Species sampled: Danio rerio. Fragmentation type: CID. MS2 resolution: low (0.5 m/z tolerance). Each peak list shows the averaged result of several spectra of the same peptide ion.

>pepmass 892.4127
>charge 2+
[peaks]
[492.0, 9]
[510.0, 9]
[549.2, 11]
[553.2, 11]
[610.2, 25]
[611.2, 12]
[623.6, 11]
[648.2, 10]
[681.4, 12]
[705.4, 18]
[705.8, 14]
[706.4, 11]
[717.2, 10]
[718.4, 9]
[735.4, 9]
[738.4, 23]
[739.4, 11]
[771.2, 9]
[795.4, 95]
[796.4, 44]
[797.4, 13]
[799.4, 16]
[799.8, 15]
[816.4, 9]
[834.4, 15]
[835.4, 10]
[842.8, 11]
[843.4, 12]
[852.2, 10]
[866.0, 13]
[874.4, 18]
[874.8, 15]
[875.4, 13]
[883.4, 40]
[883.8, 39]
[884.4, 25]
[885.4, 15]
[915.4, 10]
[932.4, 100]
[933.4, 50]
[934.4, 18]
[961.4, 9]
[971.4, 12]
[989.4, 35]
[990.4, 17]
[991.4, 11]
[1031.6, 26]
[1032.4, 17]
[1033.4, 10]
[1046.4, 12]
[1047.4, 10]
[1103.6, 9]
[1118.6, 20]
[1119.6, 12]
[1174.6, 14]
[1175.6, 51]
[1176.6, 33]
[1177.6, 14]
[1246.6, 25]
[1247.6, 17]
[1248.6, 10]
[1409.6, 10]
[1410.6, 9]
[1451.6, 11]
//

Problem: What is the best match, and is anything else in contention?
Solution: VSGMYAGSVHGGAGGYGTR
Probability: 99%

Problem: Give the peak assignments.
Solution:
y10 932.4
y9 795.4
y13 1175.6
y10 isotope 933.4
y9 isotope 796.4
precursor-H2O++ 883.4
b10 989.4
y13 isotope 1176.6
y11 1031.6
y14 1246.6
y6 610.2
y8 738.4
y12 1118.6
y15++ 705.4
b10 isotope 990.4
y14 isotope 1247.6
y11 isotope 1032.4
y17++ 799.4
b9-H2O 834.4
b13 1174.6
y12 isotope 1119.6
b11 1046.4
y6 isotope 611.2
y7 681.4
b10-H2O 971.4
b16 1451.6
y5 553.2
y8 isotope 739.4
y15 1409.6
b9-H2O isotope 835.4
b11 isotope 1047.4
y10-NH3 915.4
y15 isotope 1410.6
b8-H2O 735.4
b12 1103.6

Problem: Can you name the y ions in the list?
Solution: y5, y6, y7, y8, y9, y10, y11, y12, y13, y14, y15 and y17.

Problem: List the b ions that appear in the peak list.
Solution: b10, b11, b12, b13 and b16.